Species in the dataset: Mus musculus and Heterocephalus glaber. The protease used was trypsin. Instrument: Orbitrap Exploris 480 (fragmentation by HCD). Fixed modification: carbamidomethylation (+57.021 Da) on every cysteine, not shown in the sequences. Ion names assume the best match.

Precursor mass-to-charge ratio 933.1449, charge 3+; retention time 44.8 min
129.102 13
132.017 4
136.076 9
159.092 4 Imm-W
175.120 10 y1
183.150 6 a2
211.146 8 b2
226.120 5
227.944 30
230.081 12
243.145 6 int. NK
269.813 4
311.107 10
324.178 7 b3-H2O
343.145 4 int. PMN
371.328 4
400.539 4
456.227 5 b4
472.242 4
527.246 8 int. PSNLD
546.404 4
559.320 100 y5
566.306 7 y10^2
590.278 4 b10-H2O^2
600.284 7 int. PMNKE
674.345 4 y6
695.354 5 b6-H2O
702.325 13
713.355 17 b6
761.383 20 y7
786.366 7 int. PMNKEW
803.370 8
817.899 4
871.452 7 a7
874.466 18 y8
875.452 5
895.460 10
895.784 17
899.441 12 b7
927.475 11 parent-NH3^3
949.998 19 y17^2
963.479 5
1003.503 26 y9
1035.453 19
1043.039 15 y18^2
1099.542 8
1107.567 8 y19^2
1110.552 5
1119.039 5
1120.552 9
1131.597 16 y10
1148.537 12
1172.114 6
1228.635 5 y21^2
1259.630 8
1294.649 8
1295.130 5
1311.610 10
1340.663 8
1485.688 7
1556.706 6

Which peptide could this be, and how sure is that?
LPMNKEWPSNLDLQKELSDPSSIR
Posterior probability: 0.99
Alternatives: nothing close

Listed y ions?
y1, y5, y6, y7, y8, y9, y10, y17, y18, y19 and y21.

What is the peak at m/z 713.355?
The annotation at m/z 713.355 is b6, which stands for the first 6 residues (LPMNKE), charge 1+.